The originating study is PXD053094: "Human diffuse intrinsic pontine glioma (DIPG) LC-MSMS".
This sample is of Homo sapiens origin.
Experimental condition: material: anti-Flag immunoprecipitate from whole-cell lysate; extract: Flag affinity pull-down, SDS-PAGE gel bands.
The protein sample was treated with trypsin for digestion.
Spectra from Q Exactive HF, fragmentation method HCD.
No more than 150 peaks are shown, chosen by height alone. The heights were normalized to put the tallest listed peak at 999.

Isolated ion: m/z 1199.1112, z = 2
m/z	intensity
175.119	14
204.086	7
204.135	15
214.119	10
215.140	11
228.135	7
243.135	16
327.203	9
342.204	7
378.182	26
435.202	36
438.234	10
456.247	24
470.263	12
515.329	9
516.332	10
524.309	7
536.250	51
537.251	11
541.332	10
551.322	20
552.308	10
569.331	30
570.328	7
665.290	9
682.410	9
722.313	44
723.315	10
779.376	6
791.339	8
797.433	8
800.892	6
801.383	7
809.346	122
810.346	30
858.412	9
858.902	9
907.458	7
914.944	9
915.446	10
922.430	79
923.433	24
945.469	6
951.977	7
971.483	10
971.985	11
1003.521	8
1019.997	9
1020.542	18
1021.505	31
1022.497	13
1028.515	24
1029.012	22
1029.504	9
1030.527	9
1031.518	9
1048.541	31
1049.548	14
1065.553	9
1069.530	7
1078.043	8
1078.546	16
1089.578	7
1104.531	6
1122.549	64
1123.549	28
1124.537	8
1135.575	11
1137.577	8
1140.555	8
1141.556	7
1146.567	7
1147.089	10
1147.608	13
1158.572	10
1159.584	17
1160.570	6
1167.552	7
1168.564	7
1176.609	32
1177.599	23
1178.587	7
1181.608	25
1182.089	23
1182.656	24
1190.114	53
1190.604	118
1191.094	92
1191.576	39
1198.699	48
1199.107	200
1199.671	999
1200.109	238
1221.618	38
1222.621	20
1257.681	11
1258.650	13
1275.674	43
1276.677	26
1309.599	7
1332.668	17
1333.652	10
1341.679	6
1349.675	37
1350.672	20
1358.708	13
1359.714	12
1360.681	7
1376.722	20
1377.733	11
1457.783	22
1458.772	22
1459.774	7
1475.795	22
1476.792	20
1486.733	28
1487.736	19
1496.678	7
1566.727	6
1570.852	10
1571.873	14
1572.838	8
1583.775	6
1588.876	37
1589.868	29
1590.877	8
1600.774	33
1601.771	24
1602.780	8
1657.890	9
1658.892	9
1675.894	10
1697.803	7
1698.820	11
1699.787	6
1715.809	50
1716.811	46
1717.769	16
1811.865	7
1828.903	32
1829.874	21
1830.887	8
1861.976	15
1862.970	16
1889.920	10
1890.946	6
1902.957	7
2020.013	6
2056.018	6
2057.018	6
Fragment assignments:
y2 +GK	204.14
y3 +C(+71.04)	378.18
y4 +G	435.20
y5 +T	536.25
y6 +E	665.29
y7 +G	722.31
y8 +S	809.35
y9 +I	922.43
y10 +V	1021.51
y11 +T	1122.55
y12 +V	1221.62
y13 +Q	1349.68
y14 +H	1486.73
y15 +N	1600.77
y15²⁺	800.89
y16 +D	1715.81
y16²⁺	858.41
y17 +I	1828.90
y17²⁺	914.94
y18²⁺ +L	971.48
y19 +N	2056.02
y19²⁺	1028.52
y20²⁺ +V	1078.04
b2 +EL	243.14
b3 +V	342.20
b4 +N	456.25
b5 +L	569.33
b6 +I	682.41
b7 +D	797.43
b9 +NH	1048.54
b10 +Q	1176.61
b11 +V	1275.67
b12 +T	1376.72
b13 +V	1475.80
b14 +I	1588.88
b15 +S	1675.89
b17 +GE	1861.98
b19 +TG	2020.01
y8-H2O	791.34
y11-H2O	1104.53
y13-NH3	1332.67
y15-NH3	1583.78
y16-H2O	1697.80
y17-NH3	1811.87
y19-NH3²⁺	1020.00
y20-NH3²⁺	1069.53
b4-H2O	438.23
b5-H2O	551.32
b5-NH3	552.31
b9-H2O	1030.53
b9-NH3	1031.52
b10-H2O	1158.57
b10-NH3	1159.58
b11-H2O	1257.68
b11-NH3	1258.65
b12-H2O	1358.71
b13-H2O	1457.78
b13-NH3	1458.77
b14-H2O	1570.85
b14-NH3	1571.87
b15-H2O	1657.89
a2	215.14
a5	541.33
prec-H2O²⁺	1190.11
prec-NH3²⁺	1190.60
prec²⁺	1199.11
internal-VN	214.12
internal-NL	228.14
internal-LVN	327.20
y5+i	537.25
y7+i	723.32
y8+i	810.35
y17²⁺+i	915.45
y9+i	923.43
y18²⁺+i	971.99
y19²⁺+i	1029.01
b9+i	1049.55
y20²⁺+i	1078.55
y11+i	1123.55
y12+i	1222.62
b11+i	1276.68
y13+i	1350.67
b12-H2O+i	1359.71
b12+i	1377.73
b13-NH3+i	1459.77
b13+i	1476.79
y14+i	1487.74
b14+i	1589.87
b14+2i	1590.88
y15+i	1601.77
y15+2i	1602.78
b15-H2O+i	1658.89
y16-H2O+i	1698.82
y16+i	1716.81
b17+i	1862.97
y19+i	2057.02
Potential peptides:
* ELVNLIDNHQVTVISGETGC(+71.04)GK, 90%
Mods: propionamide on C20
Calculated mass: 2396.2006 Da
Mass error: +3.0 ppm
Bond coverage: 19 of 21
Protein match: ATP-dependent DNA/RNA helicase DHX36 (DHX36, Q9H2U1)
Location: 215-236